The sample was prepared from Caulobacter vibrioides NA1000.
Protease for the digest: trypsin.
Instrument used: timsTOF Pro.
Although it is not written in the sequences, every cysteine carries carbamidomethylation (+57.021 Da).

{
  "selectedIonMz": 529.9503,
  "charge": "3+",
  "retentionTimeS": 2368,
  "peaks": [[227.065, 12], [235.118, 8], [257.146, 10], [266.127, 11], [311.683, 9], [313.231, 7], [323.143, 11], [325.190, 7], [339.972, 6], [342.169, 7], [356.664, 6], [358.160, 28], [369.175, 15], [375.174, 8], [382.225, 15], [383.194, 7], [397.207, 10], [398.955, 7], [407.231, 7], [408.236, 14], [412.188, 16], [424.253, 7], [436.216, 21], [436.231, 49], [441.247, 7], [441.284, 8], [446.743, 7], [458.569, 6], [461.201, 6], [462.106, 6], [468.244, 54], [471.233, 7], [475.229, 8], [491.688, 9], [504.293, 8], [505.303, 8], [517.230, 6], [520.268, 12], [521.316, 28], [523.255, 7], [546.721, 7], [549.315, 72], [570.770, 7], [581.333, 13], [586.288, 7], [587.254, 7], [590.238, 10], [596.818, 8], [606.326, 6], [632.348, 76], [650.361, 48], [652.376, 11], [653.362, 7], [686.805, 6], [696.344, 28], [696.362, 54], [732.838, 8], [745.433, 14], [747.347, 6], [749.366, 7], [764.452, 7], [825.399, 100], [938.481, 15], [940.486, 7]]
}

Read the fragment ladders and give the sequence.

The precursor at m/z 529.9503 with charge 3+ has a neutral mass of 1586.829 Da.

Reading from the C-terminal end, the y series starts at water plus a proton (19.018):
y ion 397.207: +378.189 = an unassigned stretch
y ion 468.244: +71.037 = A
y ion 581.333: +113.089 = L/I
y ion 696.362: +115.029 = D
y ion 825.399: +129.037 = E
y ion 938.481: +113.082 = L/I
The whole peptide (MH+) lies 649.36 above the last y ion, matching an unassigned stretch

b series, read from the N-terminus, beginning at a proton (1.007):
b ion 266.127: +265.120 = possibly H + Q
b ion 323.143: +57.016 = G
b ion 436.231: +113.088 = L/I
b ion 549.315: +113.084 = L/I
b ion 650.361: +101.046 = T

Together the steps give (265.120 Da)GLLTLEDLA(378.189 Da), with each open stretch written as its mass. L = Leu or Ile.

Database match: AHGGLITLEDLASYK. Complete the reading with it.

265.120 = AHG (calculated 265.117)
378.189 = SYK (calculated 378.190)
Total: 1586.830 Da calculated, 1586.829 Da from the precursor.

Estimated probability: 0.99
Assigned peaks:
  266.13 b3
  323.14 b4
  358.16 internal LED
  382.23 b8 2+
  397.21 y3
  408.24 a5
  436.23 b5
  446.74 b9 2+
  468.24 y4
  520.27 y9 2+
  521.32 a6
  549.32 b6
  581.33 y5
  632.35 b7-H2O
  650.36 b7
  653.36 y12-NH3 2+
  696.36 y6
  745.43 b8-H2O
  825.40 y7
  938.48 y8